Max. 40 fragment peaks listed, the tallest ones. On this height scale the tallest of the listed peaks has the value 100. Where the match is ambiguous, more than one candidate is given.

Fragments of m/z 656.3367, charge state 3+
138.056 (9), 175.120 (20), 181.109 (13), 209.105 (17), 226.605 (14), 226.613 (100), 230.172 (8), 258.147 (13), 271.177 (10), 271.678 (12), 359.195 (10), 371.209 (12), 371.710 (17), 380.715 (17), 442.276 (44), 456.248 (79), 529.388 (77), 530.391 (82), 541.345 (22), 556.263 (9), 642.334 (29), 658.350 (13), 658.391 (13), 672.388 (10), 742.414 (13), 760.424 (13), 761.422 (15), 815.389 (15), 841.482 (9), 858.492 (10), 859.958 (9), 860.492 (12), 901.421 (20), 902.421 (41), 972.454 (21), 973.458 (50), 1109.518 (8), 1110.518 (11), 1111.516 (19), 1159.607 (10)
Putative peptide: (tmtpro)-HVMSVHASGDASHTAR
Conf.: confident
Modified residues: a TMTpro tag on the N-terminus
Bond coverage: 8 of 15
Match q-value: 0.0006
Observed mass: 1965.988 Da
Residues whose order the peaks leave open: S4-V5, S8-D10, A11-A15
Peak identities: 175.120 (y1); 271.177 (b2^2); 371.209 (b4-H2O^2); 442.276 (b1); 541.345 (b2); 642.334 (y6); 672.388 (b3); 858.492 (b5); 901.421 (y9); 972.454 (y10); 1109.518 (y11); 1110.518 (y11 isotope)

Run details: Species: Mus musculus. Conditions of this sample: run type: fraction series; material: neocortex; fraction: basic pH fraction 64. Enzymatic digestion was performed using trypsin. The spectra come from Orbitrap Exploris 480, and fragmentation was by HCD.